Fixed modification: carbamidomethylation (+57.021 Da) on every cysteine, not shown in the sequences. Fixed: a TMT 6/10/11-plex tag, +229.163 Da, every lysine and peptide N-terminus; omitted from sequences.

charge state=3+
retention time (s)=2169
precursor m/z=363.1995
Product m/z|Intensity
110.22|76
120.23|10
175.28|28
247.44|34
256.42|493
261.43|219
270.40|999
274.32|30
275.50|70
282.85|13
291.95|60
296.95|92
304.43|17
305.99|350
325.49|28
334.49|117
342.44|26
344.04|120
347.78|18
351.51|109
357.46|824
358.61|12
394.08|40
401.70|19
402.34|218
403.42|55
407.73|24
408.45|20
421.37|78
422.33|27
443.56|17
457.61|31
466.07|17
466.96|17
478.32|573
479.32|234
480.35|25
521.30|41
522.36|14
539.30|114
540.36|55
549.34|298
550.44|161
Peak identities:
175.28	y1 +R
274.32	y2 +V
421.37	y3 +F
478.32	y4 +G
549.34	y5 +A
344.04	y6++ +H
402.34	b2 +GD
539.30	b3 +H
270.40	b3++
305.99	b4++ +A
334.49	b5++ +G
407.73	b6++ +F
521.30	b3-H2O
296.95	b4-H2O++
357.46	p-H2O+++
110.22	imm. H
403.42	b2 isotope
422.33	y3 isotope
479.32	y4 isotope
522.36	b3-H2O isotope
540.36	b3 isotope
Candidate: GDHAGFVR
Chance of being right: 99%
PTMs: only the fixed ones
Mass error: -0.6 ppm
Organism: Paratrimastix pyriformis
Measured neutral mass: 1086.577 Da
Order taken from the database: G1-D2

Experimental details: The origin of the sample is Paratrimastix pyriformis. Recorded for this sample: material: cells; tmt channels: differential centrifugation subcellular fractions (LOPIT). The peptides come from proteins digested with trypsin. MS instrument: Orbitrap Fusion | fragmentation: CID. Fragment m/z values are accurate only to about 0.5.